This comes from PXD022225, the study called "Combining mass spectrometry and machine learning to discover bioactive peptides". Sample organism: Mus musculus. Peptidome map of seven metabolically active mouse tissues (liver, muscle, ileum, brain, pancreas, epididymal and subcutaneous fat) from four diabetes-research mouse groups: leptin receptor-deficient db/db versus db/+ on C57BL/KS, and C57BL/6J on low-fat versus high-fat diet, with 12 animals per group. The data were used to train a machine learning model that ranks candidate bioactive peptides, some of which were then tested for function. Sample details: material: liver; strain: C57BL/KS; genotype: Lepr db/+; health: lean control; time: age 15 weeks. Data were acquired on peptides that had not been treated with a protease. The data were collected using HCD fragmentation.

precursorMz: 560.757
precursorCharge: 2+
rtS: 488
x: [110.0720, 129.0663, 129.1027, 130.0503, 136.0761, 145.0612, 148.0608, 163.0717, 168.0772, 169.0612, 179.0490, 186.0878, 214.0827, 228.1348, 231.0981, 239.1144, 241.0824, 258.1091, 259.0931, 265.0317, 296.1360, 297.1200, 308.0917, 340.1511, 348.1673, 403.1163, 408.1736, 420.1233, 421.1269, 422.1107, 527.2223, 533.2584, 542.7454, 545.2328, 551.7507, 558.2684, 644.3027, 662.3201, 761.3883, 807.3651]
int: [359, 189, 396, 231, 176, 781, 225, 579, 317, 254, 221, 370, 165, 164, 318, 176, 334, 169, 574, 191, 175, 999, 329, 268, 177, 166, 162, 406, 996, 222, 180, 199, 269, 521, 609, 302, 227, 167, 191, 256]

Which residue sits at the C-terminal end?
Residue: glycine (G).

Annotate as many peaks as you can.
y2 +SG = 163.0717; y5 +TGS = 408.1736; y6 +H = 545.2328; y7 +V = 644.3027; y8 +Y = 807.3651; b2 +QG = 186.0878; y2-18 = 145.0612; y6-18 = 527.2223; b2-18 = 168.0772; b2-17 = 169.0612; b3-18 = 296.1360; b3-17 = 297.1200; b5-18 = 558.2684; b6-18(2+) = 348.1673; precursor-18(2+) = 551.7507; int. HT = 239.1144; imm. H = 110.0720; imm. Y = 136.0761

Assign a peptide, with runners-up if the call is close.
- QGQYVHTGSSG, 99%

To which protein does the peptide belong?
Fructose-bisphosphate aldolase B (Aldob, Q91Y97), residues 340 to 350.

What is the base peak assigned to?
m/z 297.1200 represents b3-17, namely the first 3 residues (QGQ), charge 1+ after loss of ammonia.